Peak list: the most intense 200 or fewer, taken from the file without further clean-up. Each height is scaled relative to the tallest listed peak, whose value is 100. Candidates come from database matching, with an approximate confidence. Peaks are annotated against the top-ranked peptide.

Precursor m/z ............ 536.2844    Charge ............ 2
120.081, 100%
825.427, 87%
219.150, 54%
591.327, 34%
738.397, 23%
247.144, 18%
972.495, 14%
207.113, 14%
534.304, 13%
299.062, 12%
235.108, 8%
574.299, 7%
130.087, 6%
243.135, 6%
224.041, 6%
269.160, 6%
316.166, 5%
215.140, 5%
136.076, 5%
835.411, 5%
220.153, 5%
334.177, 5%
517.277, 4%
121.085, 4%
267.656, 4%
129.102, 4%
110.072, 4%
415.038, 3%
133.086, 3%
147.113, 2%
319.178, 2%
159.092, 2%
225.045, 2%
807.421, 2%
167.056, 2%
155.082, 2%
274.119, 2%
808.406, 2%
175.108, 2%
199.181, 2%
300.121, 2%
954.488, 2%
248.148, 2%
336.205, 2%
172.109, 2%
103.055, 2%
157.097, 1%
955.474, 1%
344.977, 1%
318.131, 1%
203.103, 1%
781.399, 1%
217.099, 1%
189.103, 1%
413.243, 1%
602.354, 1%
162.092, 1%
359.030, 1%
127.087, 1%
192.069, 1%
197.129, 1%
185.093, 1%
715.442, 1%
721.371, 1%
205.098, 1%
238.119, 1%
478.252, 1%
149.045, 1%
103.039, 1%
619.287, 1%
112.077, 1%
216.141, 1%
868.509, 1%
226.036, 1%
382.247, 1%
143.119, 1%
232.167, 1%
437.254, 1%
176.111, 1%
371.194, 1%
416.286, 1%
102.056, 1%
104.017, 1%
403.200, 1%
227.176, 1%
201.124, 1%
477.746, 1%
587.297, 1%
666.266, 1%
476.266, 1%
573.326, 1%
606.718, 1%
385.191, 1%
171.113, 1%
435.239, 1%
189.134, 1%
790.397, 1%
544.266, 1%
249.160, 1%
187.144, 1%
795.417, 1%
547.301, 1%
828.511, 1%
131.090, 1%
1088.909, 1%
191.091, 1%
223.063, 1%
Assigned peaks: F immonium 120.081, F immonium M+1 121.085, int GP-CO 127.087, int GP 155.082, y1-NH3 172.109, y1 189.134, int FG 205.098, int FS-CO 207.113, int FS-H2O 217.099, a2 219.150, a2 M+1 220.153, int FS 235.108, b2 247.144, b2 M+1 248.148, y4^2+ 267.656, b3-H2O 316.166, y2-NH3 319.178, b3 334.177, y2 336.205, int FGPT 403.200, y3 437.254, y8-H2O^2+ 477.746, y4-NH3 517.277, y4 534.304, y5-NH3 574.299, y5 591.327, y6-NH3 721.371, y6 738.397, y7-H2O 807.421, y7-NH3 808.406, y7 825.427, y8-H2O 954.488, y8-NH3 955.474, y8 972.495
Sequence: VFSFGPTFR(+14.02) [fairly high, 90%]
Chemical formula: C53H74N12O12
Theoretical neutral mass: 1070.5549 Da
Explained intensity: 77%
Cleavages seen: 8 of 8
Measured neutral mass: 1070.554 Da
Order not shown by the fragments: none

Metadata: The sample was obtained from Bacillus subtilis subsp. subtilis str. 168. Sample details: strain: 168. The digest was prepared with trypsin. The mass spectrometer used for acquisition was Q Exactive.